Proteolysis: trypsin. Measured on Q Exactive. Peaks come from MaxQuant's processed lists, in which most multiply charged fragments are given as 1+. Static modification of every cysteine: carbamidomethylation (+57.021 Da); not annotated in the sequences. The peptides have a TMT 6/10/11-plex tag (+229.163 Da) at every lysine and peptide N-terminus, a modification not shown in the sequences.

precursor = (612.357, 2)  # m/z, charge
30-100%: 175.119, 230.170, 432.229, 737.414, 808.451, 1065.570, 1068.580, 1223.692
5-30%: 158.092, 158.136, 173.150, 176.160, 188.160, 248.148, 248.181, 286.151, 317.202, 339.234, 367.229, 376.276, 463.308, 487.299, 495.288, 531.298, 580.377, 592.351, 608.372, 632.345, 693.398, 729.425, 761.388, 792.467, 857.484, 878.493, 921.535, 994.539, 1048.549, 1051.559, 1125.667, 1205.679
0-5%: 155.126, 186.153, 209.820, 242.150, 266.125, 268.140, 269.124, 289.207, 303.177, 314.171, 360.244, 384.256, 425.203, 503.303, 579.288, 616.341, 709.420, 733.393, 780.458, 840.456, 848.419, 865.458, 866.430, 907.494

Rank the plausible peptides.
#1 HQLEALQR [high]

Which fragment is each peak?
158.092 y1-NH3+, 175.119 y1+, 230.170 whole tag, 286.151 y2-NH3+, 303.177 y2+, 314.171 int(LEA), 339.234 a1+, 367.229 b1+, 487.299 y4+, 495.288 b2+, 580.377 a3+, 608.372 b3+, 616.341 y5+, 709.420 a4+, 729.425 y6+, 737.414 b4+, 780.458 a5+, 808.451 b5+, 840.456 y7-NH3+, 857.484 y7+, 921.535 b6+

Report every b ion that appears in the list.
b1, b2, b3, b4, b5 and b6.

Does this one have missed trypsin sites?
No missed sites.

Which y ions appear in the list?
y1, y2, y4, y5, y6 and y7.

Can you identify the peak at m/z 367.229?
It is b1+ at m/z 367.229: the first residue (H), charge 1+.